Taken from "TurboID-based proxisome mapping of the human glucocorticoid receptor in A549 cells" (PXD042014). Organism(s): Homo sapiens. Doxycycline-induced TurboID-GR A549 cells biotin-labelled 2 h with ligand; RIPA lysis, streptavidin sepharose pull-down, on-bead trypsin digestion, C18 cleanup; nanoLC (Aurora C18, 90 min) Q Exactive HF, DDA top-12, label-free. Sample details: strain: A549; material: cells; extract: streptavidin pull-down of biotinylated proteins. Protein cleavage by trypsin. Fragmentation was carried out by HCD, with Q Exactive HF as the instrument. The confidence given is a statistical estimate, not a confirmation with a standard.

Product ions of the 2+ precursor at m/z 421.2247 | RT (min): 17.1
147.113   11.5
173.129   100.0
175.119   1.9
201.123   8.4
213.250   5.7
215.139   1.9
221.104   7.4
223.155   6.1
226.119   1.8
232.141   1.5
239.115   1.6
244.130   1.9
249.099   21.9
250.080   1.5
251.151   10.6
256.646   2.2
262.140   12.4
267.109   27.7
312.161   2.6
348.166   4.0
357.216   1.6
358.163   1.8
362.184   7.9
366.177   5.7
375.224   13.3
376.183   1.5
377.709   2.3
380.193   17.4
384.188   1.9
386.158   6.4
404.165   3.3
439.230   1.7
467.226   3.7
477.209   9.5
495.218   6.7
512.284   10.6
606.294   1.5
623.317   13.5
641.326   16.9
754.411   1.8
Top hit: SIEHLDK, 99%
Molecular formula: C36H60N10O13
Monoisotopic mass: 840.4341 Da
Precursor mass error: +0.8 ppm
Intensity explained: 85%
Protein match: Protein MEMO1 (MEMO1, Q9Y316)
Species: Homo sapiens
Measured neutral mass: 840.435 Da
Fragment ions: 147.113 [y1] | 262.140 [y2] | 375.224 [y3] | 512.284 [y4] | 256.646 [y4++] | 641.326 [y5] | 754.411 [y6] | 377.709 [y6++] | 201.123 [b2] | 467.226 [b4] | 244.130 [y2-H2O] | 357.216 [y3-H2O] | 623.317 [y5-H2O] | 173.129 [a2] | 439.230 [a4] | 223.155 [internal HL-CO] | 239.115 [internal EH-CO] | 249.099 [internal EH-H2O] | 251.151 [internal HL] | 267.109 [internal EH] | 362.184 [internal IEH-H2O] | 366.177 [internal HLD] | 380.193 [internal IEH] | 495.218 [internal EHLD]